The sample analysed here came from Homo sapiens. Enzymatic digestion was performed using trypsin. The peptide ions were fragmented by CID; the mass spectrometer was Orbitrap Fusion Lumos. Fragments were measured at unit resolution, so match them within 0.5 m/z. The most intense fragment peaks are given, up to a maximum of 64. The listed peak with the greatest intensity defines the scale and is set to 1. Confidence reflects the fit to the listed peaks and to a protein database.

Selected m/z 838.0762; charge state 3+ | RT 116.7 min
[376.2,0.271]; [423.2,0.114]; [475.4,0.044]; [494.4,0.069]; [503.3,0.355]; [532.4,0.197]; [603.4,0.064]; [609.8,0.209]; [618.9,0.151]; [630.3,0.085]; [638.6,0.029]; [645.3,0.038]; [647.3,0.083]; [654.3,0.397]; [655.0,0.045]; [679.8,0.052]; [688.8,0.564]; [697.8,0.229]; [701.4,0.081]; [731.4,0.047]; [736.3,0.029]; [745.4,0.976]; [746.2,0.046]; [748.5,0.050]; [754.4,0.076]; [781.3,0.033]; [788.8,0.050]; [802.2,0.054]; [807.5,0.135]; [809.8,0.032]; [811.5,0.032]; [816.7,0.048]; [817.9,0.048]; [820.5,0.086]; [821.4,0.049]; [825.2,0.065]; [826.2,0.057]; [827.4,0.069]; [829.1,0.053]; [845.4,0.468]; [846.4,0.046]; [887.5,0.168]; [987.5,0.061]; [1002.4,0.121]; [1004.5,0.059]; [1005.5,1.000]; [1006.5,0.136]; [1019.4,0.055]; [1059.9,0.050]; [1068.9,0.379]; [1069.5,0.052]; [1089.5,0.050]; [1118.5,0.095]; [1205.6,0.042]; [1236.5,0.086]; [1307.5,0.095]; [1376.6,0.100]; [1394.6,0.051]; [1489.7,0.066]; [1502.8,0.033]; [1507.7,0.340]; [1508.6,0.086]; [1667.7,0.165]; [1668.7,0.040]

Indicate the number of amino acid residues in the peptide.
18 residues in total.

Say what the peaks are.
376.2 y1 +K(+229.16)
475.4 y2 +V
532.4 y3 +G
647.3 y4 +D
748.5 y5 +T
845.4 y6 +P
423.2 y6++
1005.5 y7 +C(+57.02)
503.3 y7++
1118.5 y8 +I
1205.6 y9 +S
603.4 y9++
701.4 b4
887.5 b5 +W
1002.4 b6 +D
1089.5 b7 +S
1236.5 b8 +M(+15.99)
618.9 b8++
1307.5 b9 +A
654.3 b9++
1394.6 b10 +S
697.8 b10++
1507.7 b11 +I
754.4 b11++
1667.7 b12 +C(+57.02)
1019.4 b16++
1068.9 b17++ +V
731.4 y5-NH3
827.4 y6-H2O
987.5 y7-H2O
645.3 b9-H2O++
1376.6 b10-H2O
688.8 b10-H2O++
1489.7 b11-H2O
745.4 b11-H2O++
1059.9 b17-H2O++
846.4 y6 isotope
1006.5 y7 isotope
1508.6 b11 isotope
1668.7 b12 isotope

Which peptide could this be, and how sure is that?
(+229.16)-NEDLWDSM(+15.99)ASIC(+57.02)PTDGVK(+229.16)
Assignment confidence: 99%

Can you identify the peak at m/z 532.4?
The signal at m/z 532.4 corresponds to y3, namely the last 3 residues (GVK), charge 1+.

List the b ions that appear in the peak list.
b4, b5, b6, b7, b8, b9, b10, b11, b12, b16 and b17.

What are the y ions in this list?
y1, y2, y3, y4, y5, y6, y7, y8 and y9.

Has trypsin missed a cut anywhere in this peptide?
Zero missed sites.